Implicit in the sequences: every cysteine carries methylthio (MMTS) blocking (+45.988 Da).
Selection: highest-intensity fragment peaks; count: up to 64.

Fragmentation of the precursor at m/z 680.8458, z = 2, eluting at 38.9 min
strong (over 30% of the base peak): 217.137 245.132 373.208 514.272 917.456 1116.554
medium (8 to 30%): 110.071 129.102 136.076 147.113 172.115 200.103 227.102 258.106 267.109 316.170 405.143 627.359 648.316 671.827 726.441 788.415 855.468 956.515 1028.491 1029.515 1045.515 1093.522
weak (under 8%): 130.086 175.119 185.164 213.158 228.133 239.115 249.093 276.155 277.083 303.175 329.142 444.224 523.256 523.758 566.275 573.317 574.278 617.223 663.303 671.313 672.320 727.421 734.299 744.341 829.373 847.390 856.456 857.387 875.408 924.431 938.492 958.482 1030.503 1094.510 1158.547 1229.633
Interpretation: MLAQESQSIPEK 99%
Mods: none | Molecular formula: C57H97N15O21S | Monoisotopic mass: 1359.6704 Da | Share of listed intensity explained: 55% | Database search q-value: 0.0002 | From protein: Apolipoprotein B-100 (Apob, Q7TMA5) | Observed mass: 1359.677 Da
Peak assignments: 373.208 (y3), 217.137 (a2), 1116.554 (y10), 245.132 (b2), 917.456 (y8), 788.415 (y7), 1045.515 (y9), 147.113 (y1), 200.103 (AQ internal), 258.106 (QE internal), 316.170 (b3), 1028.491 (y9-17), 129.102 (y1-18), 227.102 (PE internal), 672.320 (prec-17^2), 276.155 (y2), 523.758 (y9^2+i), 130.086 (y1-17), 573.317 (y5), 523.256 (y9^2), 1229.633 (y11), 444.224 (b4), 857.387 (b8-18)

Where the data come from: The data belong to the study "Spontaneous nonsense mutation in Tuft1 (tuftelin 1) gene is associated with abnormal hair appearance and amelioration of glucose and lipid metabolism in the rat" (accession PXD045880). The sample derives from Rattus norvegicus. Experimental condition: strain: BXH6 recombinant inbred; material: liver; genotype: wild type. Proteins were subjected to digestion with trypsin. Fragmentation: HCD; instrument: Orbitrap Exploris 480.